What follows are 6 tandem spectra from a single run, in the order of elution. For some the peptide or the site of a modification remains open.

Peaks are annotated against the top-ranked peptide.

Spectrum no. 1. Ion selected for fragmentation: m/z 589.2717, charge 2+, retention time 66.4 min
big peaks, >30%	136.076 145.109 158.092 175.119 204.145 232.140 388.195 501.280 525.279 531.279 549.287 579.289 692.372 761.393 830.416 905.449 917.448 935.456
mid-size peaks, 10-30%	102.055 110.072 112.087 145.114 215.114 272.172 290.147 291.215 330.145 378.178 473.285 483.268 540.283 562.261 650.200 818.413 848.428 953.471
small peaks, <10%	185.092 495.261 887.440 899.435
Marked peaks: 175.119 = y1, 579.289 = y5, 290.147 = y5++, 692.372 = y6, 232.140 = b1, 158.092 = y1-NH3, 215.114 = y2-NH3, 378.178 = y3-NH3, 562.261 = y5-NH3, 761.393 = y7-H3PO4, 388.195 = b3-H3PO4, 501.280 = b4-H3PO4, 848.428 = b7-H3PO4, 905.449 = b8-H3PO4, 204.145 = a1, 540.283 = prec-H3PO4++, 185.092 = internal PS, 112.087 = immonium R-NH3, 136.076 = immonium Y, 145.109 = whole tag
Sequence: [iTRAQ4plex]-SSS[Phospho]LPSYGR
Estimated probability: 80%
Next best: [iTRAQ4plex]-SS[Phospho]SLPSYGR (confidence 15%)
The doubt is over which residue is modified.
Measured neutral mass: 1176.529 Da

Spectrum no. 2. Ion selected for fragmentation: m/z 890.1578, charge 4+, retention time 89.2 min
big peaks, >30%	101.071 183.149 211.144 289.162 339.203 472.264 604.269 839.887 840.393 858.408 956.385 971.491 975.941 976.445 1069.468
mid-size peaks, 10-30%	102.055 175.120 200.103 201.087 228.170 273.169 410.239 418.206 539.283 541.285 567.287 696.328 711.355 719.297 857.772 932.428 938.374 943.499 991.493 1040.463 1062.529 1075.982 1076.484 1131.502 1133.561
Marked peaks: 175.120 = y1, 289.162 = y2, 418.206 = y3, 604.269 = y5, 719.297 = y6, 991.493 = y7, 1062.529 = y8, 1133.561 = y9, 567.287 = y9++, 696.328 = y11++, 839.887 = y14++, 932.428 = y16++, 975.941 = y17++, 1040.463 = y18++, 1075.982 = y19++, 273.169 = b1, 472.264 = b3, 956.385 = b7, 1069.468 = b8, 1131.502 = y20-NH3++, 541.285 = b4-H3PO4, 858.408 = b7-H3PO4, 938.374 = b7-H2O, 971.491 = b8-H3PO4, 183.149 = internal IP-CO, 200.103 = internal AQ, 201.087 = internal AE, 211.144 = internal IP, 339.203 = internal PLQ, 410.239 = internal PLQA, 539.283 = internal PLQAE, 101.071 = immonium Q, 102.055 = immonium E, 840.393 = y14++ M+1, 976.445 = y17++ M+1, 1076.484 = y19++ M+1
Sequence: [iTRAQ4plex]-QAQS[Phospho]STEIPLQAESGQGTEEEAAK[iTRAQ4plex]DGEENR
Estimated probability: 60%
Next best: [iTRAQ4plex]-QAQSS[Phospho]TEIPLQAESGQGTEEEAAK[iTRAQ4plex]DGEENR (confidence 35%)
The doubt is over which residue is modified.
Measured neutral mass: 3556.602 Da

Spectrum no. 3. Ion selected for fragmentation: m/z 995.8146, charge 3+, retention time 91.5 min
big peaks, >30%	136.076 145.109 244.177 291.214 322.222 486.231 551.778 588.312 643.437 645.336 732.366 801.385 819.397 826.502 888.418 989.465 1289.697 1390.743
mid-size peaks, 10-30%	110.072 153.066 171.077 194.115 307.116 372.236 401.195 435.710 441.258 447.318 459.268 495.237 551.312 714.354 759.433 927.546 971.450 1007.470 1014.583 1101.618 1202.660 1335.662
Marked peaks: 291.214 = y1, 447.318 = y2, 643.437 = y4, 322.222 = y4++, 244.177 = b1, 372.236 = b3, 459.268 = b4, 588.312 = b5, 645.336 = b6, 732.366 = b7, 819.397 = b8, 1007.470 = b10, 826.502 = y7-H3PO4, 927.546 = y8-H3PO4, 1014.583 = y9-H3PO4, 1101.618 = y10-H3PO4, 551.312 = y10-H3PO4++, 1202.660 = y11-H3PO4, 1289.697 = y12-H3PO4, 1390.743 = y13-H3PO4, 441.258 = b4-H2O, 714.354 = b7-H2O, 801.385 = b8-H2O, 888.418 = b9-H2O, 989.465 = b10-H2O, 136.076 = immonium Y, 145.109 = whole tag
Sequence: [iTRAQ4plex]-VAGSEGSSSTLVDYTSTSSTGGS[Phospho]PVRK[iTRAQ4plex]
Estimated probability: 99%
Bonds covered: 11 of 26 | Measured neutral mass: 2984.422 Da

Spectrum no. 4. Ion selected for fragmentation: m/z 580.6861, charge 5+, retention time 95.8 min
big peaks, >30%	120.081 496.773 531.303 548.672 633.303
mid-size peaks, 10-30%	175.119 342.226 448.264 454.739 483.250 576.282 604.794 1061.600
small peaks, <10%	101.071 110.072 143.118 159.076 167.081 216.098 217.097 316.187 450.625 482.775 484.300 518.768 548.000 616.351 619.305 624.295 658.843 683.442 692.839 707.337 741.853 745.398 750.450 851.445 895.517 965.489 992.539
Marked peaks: 175.119 = y1, 683.442 = y4, 342.226 = y4++, 895.517 = y6, 448.264 = y6++, 851.445 = b6, 454.739 = b7++, 965.489 = b8, 483.250 = b8++, 518.768 = b9++, 576.282 = b10++, 604.794 = b11++, 633.303 = b12++, 482.775 = y7-H3PO4++, 1061.600 = y8-H3PO4, 531.303 = y8-H3PO4++, 616.351 = y10-H3PO4++, 624.295 = b12-H2O++, 159.076 = internal SA, 216.098 = internal QS, 101.071 = immonium Q, 110.072 = immonium H, 120.081 = immonium F
Sequence: [iTRAQ4plex]-RQSSTFGGADGGFSAGIPS[Phospho]PDK[iTRAQ4plex]VHR
Estimated probability: 99%
Bonds covered: 10 of 24 | Measured neutral mass: 2898.394 Da

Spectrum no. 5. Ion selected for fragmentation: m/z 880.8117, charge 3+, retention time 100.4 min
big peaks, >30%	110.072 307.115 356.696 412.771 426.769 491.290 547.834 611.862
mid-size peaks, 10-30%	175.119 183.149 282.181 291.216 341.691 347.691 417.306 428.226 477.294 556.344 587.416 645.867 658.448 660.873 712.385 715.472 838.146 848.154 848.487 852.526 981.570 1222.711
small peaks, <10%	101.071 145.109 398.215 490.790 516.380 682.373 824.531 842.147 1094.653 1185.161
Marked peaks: 175.119 = y1, 417.306 = b1, 516.380 = b2, 587.416 = b3, 658.448 = b4, 715.472 = b5, 852.526 = b6, 426.769 = b6++, 981.570 = b7, 491.290 = b7++, 1094.653 = b8, 547.834 = b8++, 1222.711 = b9, 611.862 = b9++, 428.226 = y4-H3PO4, 712.385 = y6-H3PO4, 356.696 = y6-H3PO4++, 660.873 = y12-H3PO4++, 824.531 = a6, 848.154 = prec-H3PO4+++, 282.181 = internal PLA, 101.071 = immonium Q, 110.072 = immonium H, 145.109 = whole tag, 848.487 = prec-H3PO4+++ M+1
Sequence: [iTRAQ4plex]-K[iTRAQ4plex]VAAGHELQPLAIVDQRPSS[Phospho]R
Estimated probability: 55%
Next best: [iTRAQ4plex]-K[iTRAQ4plex]VAAGHELQPLAIVDQRPS[Phospho]SR (confidence 40%)
The doubt is over which residue is modified.
Measured neutral mass: 2639.413 Da

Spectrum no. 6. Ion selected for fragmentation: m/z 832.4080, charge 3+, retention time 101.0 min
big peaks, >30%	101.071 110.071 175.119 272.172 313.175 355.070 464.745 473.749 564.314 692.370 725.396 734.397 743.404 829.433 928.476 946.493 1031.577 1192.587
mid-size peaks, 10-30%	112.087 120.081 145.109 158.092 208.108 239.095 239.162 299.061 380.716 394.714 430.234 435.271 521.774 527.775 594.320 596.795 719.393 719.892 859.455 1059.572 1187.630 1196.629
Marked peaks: 175.119 = y1, 435.271 = y3, 564.314 = y4, 692.370 = y5, 829.433 = y6, 527.775 = y8++, 272.172 = b3++, 394.714 = b5++, 859.455 = b6, 430.234 = b6++, 946.493 = b7, 473.749 = b7++, 1059.572 = b8, 1187.630 = b9, 594.320 = b9++, 158.092 = y1-NH3, 928.476 = b7-H2O, 464.745 = b7-H2O++, 521.774 = b8-NH3++, 1031.577 = a8, 101.071 = immonium Q, 110.071 = immonium H, 112.087 = immonium R-NH3, 120.081 = immonium F, 145.109 = whole tag
Sequence: [iTRAQ4plex]-IRENMASLQSS[Phospho]PQHQELFR
Estimated probability: 70%
Next best: [iTRAQ4plex]-IRENMASLQS[Phospho]SPQHQELFR (confidence 25%)
The doubt is over which residue is modified.
Measured neutral mass: 2494.202 Da

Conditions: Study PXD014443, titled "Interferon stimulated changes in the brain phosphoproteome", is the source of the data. Sample source (organism): Mus musculus. The sample: material: primary astrocytes; extract: singly phosphorylated peptides; fraction: 2. For digestion, trypsin was used. Which instrument? Q Exactive.